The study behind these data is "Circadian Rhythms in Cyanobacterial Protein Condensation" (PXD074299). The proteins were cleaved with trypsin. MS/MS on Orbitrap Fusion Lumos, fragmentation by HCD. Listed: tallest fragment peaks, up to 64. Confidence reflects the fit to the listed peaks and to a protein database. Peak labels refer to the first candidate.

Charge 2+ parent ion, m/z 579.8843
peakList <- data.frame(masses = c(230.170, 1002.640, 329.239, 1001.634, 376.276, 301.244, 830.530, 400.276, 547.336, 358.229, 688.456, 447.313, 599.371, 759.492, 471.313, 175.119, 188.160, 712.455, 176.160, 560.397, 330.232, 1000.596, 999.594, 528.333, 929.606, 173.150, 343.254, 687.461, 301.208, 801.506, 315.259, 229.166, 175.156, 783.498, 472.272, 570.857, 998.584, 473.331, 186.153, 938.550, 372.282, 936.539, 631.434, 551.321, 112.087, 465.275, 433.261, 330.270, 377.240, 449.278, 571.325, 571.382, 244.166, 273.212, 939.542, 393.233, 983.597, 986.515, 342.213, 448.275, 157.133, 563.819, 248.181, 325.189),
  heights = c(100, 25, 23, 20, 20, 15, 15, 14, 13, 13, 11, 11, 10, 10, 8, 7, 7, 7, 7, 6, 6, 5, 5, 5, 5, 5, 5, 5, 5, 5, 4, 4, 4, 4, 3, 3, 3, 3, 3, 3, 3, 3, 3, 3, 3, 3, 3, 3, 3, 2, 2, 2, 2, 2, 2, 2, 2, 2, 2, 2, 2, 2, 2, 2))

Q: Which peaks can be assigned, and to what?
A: whole tag = 230.170, a1 = 301.244, b1 = 329.239, a2 = 372.282, y1 = 376.276, b2 = 400.276, y2 = 447.313, b3 = 471.313, b4 = 528.333, y3 = 560.397, a5 = 571.382, b5 = 599.371, y4 = 631.434, y5 = 688.456, b6 = 712.455, y6 = 759.492, b7 = 783.498, y7 = 830.530

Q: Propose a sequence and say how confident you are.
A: (+229.16)-VAAGAIAK(+229.16) (prob. 0.99)

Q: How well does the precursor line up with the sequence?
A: Computed m/z 579.8842, giving +0.2 ppm error.